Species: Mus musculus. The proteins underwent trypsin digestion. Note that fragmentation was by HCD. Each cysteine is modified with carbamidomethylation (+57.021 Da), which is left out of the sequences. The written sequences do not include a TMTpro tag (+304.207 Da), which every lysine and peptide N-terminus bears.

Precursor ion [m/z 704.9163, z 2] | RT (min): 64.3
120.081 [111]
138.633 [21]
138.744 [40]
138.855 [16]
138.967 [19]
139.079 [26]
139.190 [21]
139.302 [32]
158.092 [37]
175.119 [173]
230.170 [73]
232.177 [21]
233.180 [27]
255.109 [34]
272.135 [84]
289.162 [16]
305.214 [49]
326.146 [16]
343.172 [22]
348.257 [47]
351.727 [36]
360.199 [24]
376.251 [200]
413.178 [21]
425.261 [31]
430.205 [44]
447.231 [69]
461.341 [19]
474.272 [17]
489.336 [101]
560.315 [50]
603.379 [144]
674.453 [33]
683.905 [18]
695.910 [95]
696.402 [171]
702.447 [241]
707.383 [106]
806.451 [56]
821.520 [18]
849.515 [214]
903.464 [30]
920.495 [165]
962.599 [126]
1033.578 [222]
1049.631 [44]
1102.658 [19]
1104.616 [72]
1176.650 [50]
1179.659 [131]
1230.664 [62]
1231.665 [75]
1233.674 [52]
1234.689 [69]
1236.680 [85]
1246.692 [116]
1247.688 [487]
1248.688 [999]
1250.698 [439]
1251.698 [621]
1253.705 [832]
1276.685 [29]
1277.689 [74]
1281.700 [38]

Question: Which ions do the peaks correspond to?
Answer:
175.119: y1+ +R
289.162: y2+ +N
360.199: y3+ +A
447.231: y4+ +S
560.315: y5+ +I
707.383: y6+ +F
806.451: y7+ +V
920.495: y8+ +N
1033.578: y9+ +I
376.251: b1+ +A
489.336: b2+ +I
603.379: b3+ +N
702.447: b4+ +V
849.515: b5+ +F
962.599: b6+ +I
1049.631: b7+ +S
158.092: y1-NH3+
272.135: y2-NH3+
343.172: y3-NH3+
430.205: y4-NH3+
903.464: y8-NH3+
1102.658: b8-H2O+
348.257: a1+
461.341: a2+
674.453: a4+
821.520: a5+
695.910: parent-H2O++
696.402: parent-NH3++
474.272: INVF internal
120.081: Imm-F
305.214: whole tag

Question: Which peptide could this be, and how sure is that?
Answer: AINVFISANR
Probability: 0.99

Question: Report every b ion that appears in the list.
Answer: b1, b2, b3, b4, b5, b6 and b7.

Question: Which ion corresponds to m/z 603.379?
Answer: The ion b3+ accounts for m/z 603.379: the first 3 residues (AIN), charge 1+.

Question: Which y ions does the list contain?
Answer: y1, y2, y3, y4, y5, y6, y7, y8 and y9.